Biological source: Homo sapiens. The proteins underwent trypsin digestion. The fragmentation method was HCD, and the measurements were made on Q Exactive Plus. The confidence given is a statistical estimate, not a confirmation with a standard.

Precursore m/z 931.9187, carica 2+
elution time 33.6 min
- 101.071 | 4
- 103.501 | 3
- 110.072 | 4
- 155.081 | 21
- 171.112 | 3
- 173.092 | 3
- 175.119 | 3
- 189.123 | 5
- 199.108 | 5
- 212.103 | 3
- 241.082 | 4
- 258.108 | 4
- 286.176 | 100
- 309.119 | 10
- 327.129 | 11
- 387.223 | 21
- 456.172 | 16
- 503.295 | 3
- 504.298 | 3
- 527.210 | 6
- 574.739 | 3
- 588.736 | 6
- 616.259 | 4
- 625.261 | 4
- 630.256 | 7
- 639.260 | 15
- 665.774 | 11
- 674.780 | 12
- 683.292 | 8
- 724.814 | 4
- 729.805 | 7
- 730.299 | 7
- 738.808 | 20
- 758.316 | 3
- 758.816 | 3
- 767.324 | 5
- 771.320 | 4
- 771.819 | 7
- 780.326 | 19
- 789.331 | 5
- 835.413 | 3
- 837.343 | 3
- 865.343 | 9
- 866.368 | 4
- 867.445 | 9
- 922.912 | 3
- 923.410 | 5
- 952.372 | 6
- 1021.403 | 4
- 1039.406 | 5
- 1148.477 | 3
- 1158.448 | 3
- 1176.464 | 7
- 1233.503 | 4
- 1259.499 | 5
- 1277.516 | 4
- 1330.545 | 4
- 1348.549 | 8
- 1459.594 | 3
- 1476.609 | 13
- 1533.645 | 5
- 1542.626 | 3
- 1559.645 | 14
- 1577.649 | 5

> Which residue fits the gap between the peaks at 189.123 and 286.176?
Gap: 97.053 | Match: proline (P) | Residue mass: 97.053

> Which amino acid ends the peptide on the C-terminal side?
Leucine or isoleucine, i.e. L/I.

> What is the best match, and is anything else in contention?
[Gln->pyro-Glu]-QSQEASNHSSHTAQTPGI - 99%

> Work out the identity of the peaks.
imm Q = 101.071 | imm H = 110.072 | int(PG) = 155.081 | y2-H2O = 171.112 | int(TA) = 173.092 | y2 = 189.123 | int(TP) = 199.108 | int(QE) = 258.108 | y3 = 286.176 | b3-H2O = 309.119 | b3 = 327.129 | y4 = 387.223 | b4 = 456.172 | b5 = 527.210 | b11 2+ = 588.736 | b12-H2O 2+ = 630.256 | b12 2+ = 639.260 | b13-H2O 2+ = 665.774 | b13 2+ = 674.780 | b14-H2O 2+ = 729.805 | b14-NH3 2+ = 730.299 | b14 2+ = 738.808 | b15-H2O 2+ = 780.326 | b15 2+ = 789.331 | a8 = 837.343 | b8 = 865.343 | b17 2+ = 866.368 | p-H2O 2+ = 922.912 | p-NH3 2+ = 923.410 | b9 = 952.372 | b10-H2O = 1021.403 | b10 = 1039.406 | a11 = 1148.477 | b11-H2O = 1158.448 | b11 = 1176.464 | b12-H2O = 1259.499 | b12 = 1277.516 | b13-H2O = 1330.545 | b13 = 1348.549 | b14-NH3 = 1459.594 | b14 = 1476.609 | b15-H2O = 1559.645 | b15 = 1577.649

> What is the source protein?
Large ribosomal subunit protein bL17m (MRPL17, Q9NRX2), residues 158 to 175.

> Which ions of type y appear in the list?
y2, y3 and y4.

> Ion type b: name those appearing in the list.
b3, b4, b5, b8, b9, b10, b11, b12, b13, b14, b15 and b17.